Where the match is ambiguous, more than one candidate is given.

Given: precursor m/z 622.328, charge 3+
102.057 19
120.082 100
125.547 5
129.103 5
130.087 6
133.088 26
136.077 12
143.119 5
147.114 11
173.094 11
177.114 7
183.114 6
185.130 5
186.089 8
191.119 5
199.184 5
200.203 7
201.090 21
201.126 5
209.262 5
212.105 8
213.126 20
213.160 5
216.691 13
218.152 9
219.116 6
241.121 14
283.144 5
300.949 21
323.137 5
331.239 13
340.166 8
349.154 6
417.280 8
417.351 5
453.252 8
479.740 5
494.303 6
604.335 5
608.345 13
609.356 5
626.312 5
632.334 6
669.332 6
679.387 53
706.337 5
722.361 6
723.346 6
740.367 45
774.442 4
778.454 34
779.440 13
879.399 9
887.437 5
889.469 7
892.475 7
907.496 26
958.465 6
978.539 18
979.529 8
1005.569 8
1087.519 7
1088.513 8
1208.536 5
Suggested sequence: NPAGISEAFAEVANYLAK (prob. 99%)
Elemental formula: C84H129N21O27
Theoretical neutral mass: 1863.9367 Da
Protein match: Alanine--tRNA ligase (alaS, A0AB35G0M1)
Residues: 875-892
Organism: Leuconostoc gelidum
Order not fixed by the main ion series: N1-P2, S6-E7
Peak identities: E immonium (102.057), F immonium (120.082), y_1-H2O (129.103), y_1-NH3 (130.087), Y immonium (136.077), y_1 (147.114), internal EA-CO (173.094), internal LA (185.130), internal AN (186.089), internal AF-CO (191.119), internal EA (201.090), y_2-NH3 (201.126), b_2 (212.105), y_2 (218.152), internal AF (219.116), b_3 (283.144), b_4-NH3 (323.137), y_3 (331.239), b_4 (340.166), internal ANY (349.154), b_5 (453.252), y_4 (494.303), y_5 (608.345), b_7 (669.332), y_6 (679.387), b_8-H2O (722.361), b_8-NH3 (723.346), b_8 (740.367), y_7 (778.454), b_9 (887.437), y_8 (907.496), b_10 (958.465), y_9 (978.539), b_11 (1087.519), b_11 M+1 (1088.513)

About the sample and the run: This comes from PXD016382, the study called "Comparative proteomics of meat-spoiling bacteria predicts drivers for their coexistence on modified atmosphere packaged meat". Sample details: material: bacterial cells; medium: meat simulation medium; time: exponential growth phase. Peptides were produced with trypsin as the protease. The fragmentation method was HCD, and the measurements were made on Q Exactive HF-X.